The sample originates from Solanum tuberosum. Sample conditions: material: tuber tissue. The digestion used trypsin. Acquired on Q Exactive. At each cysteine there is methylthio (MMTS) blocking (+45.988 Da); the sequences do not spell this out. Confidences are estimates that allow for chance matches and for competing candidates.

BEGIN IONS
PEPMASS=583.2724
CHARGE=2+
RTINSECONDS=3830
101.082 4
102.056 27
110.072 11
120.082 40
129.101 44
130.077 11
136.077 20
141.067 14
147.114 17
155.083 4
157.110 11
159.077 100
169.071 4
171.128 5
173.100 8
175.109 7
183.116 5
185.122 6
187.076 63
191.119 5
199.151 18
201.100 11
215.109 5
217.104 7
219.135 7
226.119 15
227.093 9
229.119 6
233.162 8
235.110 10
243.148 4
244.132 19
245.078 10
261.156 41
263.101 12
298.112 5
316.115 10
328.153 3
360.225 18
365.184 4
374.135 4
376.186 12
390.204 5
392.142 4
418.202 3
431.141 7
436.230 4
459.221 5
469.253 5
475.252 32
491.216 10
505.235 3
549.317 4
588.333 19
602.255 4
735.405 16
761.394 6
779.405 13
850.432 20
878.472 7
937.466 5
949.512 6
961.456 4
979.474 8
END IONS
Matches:
1. DAEDFIDVNK | 99%
Error: +0.3 ppm
Cleavages seen: 8 of 9
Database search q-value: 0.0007
Order taken from the database: D1-A2
Identified fragments:
102.056	immonium E
120.082	immonium F
129.101	y(1)-H2O+
147.114	y(1)+
159.077	a(2)+
229.119	internal ID
235.110	internal DF-CO
244.132	y(2)-NH3+
245.078	internal ED
261.156	y(2)+
263.101	internal DF
316.115	b(3)+
360.225	y(3)+
376.186	internal DFI
431.141	b(4)+
475.252	y(4)+
491.216	internal DFID
588.333	y(5)+
735.405	y(6)+
850.432	y(7)+
961.456	y(8)-H2O+
979.474	y(8)+